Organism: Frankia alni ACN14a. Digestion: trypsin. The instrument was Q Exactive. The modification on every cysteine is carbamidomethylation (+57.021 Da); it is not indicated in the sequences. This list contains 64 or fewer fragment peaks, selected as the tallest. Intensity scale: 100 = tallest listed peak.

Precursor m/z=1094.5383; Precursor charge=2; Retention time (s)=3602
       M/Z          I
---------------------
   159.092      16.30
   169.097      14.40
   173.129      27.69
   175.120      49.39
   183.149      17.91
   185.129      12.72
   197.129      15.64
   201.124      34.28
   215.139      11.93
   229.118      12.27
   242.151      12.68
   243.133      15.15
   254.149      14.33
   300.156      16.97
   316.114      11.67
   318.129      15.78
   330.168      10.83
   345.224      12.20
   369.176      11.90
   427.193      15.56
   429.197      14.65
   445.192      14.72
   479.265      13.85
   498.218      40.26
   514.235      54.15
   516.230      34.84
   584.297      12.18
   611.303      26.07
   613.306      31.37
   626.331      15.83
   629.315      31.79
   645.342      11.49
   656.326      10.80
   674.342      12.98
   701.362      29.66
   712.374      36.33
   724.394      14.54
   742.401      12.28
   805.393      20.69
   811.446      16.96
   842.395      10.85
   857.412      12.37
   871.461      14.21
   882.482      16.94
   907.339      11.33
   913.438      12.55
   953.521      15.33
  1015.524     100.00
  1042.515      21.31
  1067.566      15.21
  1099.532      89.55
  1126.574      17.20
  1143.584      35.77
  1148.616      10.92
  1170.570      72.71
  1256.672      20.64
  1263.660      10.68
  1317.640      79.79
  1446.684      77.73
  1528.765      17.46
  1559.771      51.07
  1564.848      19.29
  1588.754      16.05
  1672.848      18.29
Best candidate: SLEDALLEFAGCAVVVSHDR - confident
Elemental formula: C94H150N26O32S; Monoisotopic mass: 2187.0630 Da; Protein's organism: Frankia alni; Neutral mass: 2187.062 Da; Order taken from the database: S1-L2, S17-D19
Fragment ions: 1099.532 y10, 1317.640 y12, 1446.684 y13, 1170.570 y11, 514.235 y4, 1559.771 y14, 175.120 y1, 498.218 b5-18, 712.374 y6, 516.230 b5, 201.124 b2, 629.315 b6, 613.306 y5, 173.129 a2, 611.303 b6-18, 1042.515 y9, 1672.848 y15, 300.156 DAL internal, 811.446 y7, 882.482 y8, 243.133 LE internal, 445.192 b4, 429.197 LEDA internal, 724.394 b7-18, 185.129 AL internal, 742.401 b7, 215.139 LE-28 internal, 316.114 EDA internal, 330.168 b3